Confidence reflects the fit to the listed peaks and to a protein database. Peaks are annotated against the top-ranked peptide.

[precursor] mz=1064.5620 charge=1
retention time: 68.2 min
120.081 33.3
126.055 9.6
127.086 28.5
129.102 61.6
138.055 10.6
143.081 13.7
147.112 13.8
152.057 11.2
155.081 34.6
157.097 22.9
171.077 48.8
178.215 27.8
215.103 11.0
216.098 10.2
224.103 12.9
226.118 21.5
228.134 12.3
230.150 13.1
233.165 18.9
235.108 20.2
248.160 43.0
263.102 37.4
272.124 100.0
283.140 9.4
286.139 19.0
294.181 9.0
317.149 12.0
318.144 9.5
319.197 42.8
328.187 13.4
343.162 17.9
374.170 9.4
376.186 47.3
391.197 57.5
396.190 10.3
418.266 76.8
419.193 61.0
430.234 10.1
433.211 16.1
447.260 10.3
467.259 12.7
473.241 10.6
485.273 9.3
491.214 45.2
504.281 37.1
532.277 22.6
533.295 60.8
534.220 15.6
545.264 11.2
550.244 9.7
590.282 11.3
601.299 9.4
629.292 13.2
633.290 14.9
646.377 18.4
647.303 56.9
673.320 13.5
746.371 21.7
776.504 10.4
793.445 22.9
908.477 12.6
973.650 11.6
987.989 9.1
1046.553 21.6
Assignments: 147.112 = y1; 248.160 = y2; 319.197 = y3; 418.266 = y4; 533.295 = y5; 646.377 = y6; 793.445 = y7; 908.477 = y8; 157.097 = b2; 272.124 = b3; 419.193 = b4; 532.277 = b5; 647.303 = b6; 746.371 = b7; 230.150 = y2-H2O; 629.292 = b6-H2O; 129.102 = a2; 391.197 = a4; 504.281 = a5; 1046.553 = p-H2O; 215.103 = internal-VD; 235.108 = internal-DF-CO; 263.102 = internal-DF; 286.139 = internal-DVA; 328.187 = internal-IDV; 376.186 = internal-DFI; 491.214 = internal-DFID; 120.081 = imm(F)
Ranking:
1) GVDFIDVATK, 99%
Calculated mass: 1063.5550 Da
Precursor mass error: -0.2 ppm
Share of listed intensity explained: 66%
Bond coverage: 8 of 9
Protein: Carbamoyl-phosphate synthase [ammonia], mitochondrial (CPS1, P31327)
Location: 1272-1281

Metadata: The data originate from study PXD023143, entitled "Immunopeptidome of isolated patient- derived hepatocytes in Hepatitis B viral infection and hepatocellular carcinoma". Sampled organism(s): Homo sapiens. Conditions of this sample: extract: HLA-I bound peptides (immunoprecipitation). The analysis was done without digesting the sample with a protease. Acquisition details: instrument Orbitrap Fusion Lumos, fragmentation HCD.